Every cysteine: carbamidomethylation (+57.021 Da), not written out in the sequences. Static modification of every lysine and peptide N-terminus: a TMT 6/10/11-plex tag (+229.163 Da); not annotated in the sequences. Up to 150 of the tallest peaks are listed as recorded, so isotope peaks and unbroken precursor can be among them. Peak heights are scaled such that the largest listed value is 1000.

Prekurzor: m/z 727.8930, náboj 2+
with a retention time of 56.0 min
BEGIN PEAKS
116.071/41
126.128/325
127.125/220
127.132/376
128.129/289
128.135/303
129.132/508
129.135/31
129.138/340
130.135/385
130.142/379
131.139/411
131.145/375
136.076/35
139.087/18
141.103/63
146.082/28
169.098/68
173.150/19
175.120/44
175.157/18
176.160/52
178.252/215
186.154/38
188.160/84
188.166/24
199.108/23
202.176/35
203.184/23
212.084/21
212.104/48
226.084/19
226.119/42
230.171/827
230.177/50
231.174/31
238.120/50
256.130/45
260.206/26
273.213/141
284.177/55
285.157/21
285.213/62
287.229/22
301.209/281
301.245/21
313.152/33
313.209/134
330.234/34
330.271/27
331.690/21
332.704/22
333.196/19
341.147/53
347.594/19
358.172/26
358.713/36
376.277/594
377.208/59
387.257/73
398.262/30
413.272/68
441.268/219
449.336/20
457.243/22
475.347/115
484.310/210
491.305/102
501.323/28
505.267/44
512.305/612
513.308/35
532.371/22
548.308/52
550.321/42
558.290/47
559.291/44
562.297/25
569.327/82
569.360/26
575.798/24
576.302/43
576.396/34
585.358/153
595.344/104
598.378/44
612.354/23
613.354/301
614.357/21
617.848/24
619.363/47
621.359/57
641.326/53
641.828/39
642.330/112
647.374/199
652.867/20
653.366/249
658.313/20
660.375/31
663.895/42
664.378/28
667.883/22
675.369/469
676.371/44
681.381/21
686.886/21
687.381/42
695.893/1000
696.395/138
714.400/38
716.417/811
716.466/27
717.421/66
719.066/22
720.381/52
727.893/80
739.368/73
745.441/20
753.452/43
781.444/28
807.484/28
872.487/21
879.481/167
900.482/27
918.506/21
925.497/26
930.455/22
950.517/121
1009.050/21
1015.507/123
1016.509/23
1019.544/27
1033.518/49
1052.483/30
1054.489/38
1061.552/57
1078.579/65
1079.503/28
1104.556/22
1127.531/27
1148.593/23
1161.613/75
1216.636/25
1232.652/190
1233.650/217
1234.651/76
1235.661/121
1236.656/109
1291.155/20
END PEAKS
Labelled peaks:
376.277 y1
491.305 y2
619.363 y3
716.417 y4
358.713 y4^2+
879.481 y5
950.517 y6
1078.579 y7
377.208 b1
505.267 b2
576.302 b3
739.368 b4
1079.503 b7
1061.552 y7-17
441.268 b2-64
512.305 b3-64
558.290 b3-18
675.369 b4-64
900.482 b6-64
1015.507 b7-64
548.308 a3
695.893 precursor-64^2+
727.893 precursor^2+
341.147 int(PQD)
136.076 immonium Y
230.171 intact tag
126.128 reporter ion
127.125 reporter ion
127.132 reporter ion
128.129 reporter ion
128.135 reporter ion
129.132 reporter ion
129.135 reporter ion
129.138 reporter ion
130.135 reporter ion
130.142 reporter ion
131.139 reporter ion
131.145 reporter ion
231.174 intact tag M+1
513.308 b3-64 M+1
676.371 b4-64 M+1
696.395 precursor-64^2+ M+1
717.421 y4 M+1
1016.509 b7-64 M+1
Best hit: M(ox)QAYPQDK [99%]
Elemental formula: C58[13C]8H105N13[15N]2O19S; Calculated monoisotopic mass: 1453.7641 Da; Backbone bonds with an ion: 7 of 7; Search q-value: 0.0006; Organism: Desulfitobacterium hafniense; Neutral mass: 1453.771 Da

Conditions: In terms of species, the sample is from Desulfitobacterium hafniense DCB-2. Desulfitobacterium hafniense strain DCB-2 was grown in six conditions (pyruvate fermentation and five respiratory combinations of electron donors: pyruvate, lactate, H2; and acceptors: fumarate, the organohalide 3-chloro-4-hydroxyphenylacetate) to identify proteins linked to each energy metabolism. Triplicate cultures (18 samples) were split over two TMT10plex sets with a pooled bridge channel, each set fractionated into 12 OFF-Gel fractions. Experimental condition: strain: DCB-2; material: cells; extract: OFF-Gel peptide fraction; fraction: 06. Digest: trypsin. Mass spectrometer Orbitrap Fusion Lumos, fragmentation HCD.